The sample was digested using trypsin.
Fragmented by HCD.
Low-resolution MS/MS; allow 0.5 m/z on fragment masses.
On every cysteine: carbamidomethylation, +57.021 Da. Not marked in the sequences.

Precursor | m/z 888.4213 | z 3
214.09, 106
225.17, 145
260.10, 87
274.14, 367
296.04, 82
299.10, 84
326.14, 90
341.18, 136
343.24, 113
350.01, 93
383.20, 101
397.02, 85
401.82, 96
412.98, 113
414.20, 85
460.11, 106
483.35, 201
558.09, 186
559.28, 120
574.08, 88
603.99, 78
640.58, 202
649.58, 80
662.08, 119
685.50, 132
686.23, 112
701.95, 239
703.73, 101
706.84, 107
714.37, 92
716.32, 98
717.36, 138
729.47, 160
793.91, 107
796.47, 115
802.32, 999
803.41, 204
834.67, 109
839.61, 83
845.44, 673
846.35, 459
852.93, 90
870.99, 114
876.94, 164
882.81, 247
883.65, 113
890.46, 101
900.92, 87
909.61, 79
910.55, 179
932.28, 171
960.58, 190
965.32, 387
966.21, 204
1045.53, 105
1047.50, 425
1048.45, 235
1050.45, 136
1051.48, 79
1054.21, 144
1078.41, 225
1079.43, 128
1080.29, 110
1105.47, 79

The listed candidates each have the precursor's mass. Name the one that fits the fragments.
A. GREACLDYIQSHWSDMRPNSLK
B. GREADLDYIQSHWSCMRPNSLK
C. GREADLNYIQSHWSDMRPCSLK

Best fit: A

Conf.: secure
Ion assignments: b7 at 802.32, y7 at 845.44, y7 13C at 846.35, y9 at 1047.50, b8 at 965.32, y9 13C at 1048.45, b9 at 1078.41, b7 13C at 803.41, b8 13C at 966.21, b8++ at 483.35, y8 at 960.58, y12++ at 729.47, b9 13C at 1079.43, b3 at 343.24, b2 at 214.09, y17++ at 1045.53, b7++ at 401.82, y6 at 714.37, b3-NH3 at 326.14, b5 at 574.08, y2 at 260.10, b15++ at 909.61, b10++ at 603.99